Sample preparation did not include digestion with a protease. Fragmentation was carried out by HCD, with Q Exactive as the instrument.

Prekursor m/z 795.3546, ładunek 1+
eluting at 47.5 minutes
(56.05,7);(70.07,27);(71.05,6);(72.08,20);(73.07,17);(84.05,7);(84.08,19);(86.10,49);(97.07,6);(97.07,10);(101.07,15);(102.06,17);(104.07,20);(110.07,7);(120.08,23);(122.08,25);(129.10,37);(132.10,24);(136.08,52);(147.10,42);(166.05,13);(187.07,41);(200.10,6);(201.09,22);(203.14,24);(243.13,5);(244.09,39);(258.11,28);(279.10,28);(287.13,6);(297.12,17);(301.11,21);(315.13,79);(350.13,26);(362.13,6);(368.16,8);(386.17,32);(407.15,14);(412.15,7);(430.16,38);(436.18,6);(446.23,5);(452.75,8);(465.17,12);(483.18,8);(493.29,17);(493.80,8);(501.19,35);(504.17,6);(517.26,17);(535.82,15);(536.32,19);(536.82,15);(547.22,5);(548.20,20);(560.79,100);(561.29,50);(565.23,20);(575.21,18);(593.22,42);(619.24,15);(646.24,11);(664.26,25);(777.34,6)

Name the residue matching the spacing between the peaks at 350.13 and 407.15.
The spacing comes out at 57.02. That corresponds to glycine (G), residue mass 57.02.

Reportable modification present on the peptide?
None to report.

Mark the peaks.
y1 at 132.10; y2 at 203.14; y5 at 446.23; y6 at 517.26; b2 at 279.10; b3 at 350.13; b4 at 407.15; b6 at 593.22; b7 at 664.26; b6-H2O at 575.21; b7-H2O at 646.24; a6 at 565.23; prec-H2O at 777.34; int DAG at 244.09; int GEA at 258.11; int DAGG at 301.11; int AGGE at 315.13; imm. E-H2O at 84.05; imm. L/I at 86.10; imm. E at 102.06; imm. Y at 136.08

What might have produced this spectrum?
1. YDAGGEAL | 0.99

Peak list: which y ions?
y1, y2, y5 and y6.

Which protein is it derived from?
E3 ubiquitin-protein ligase HUWE1 (HUWE1, Q7Z6Z7), residues 396 to 403.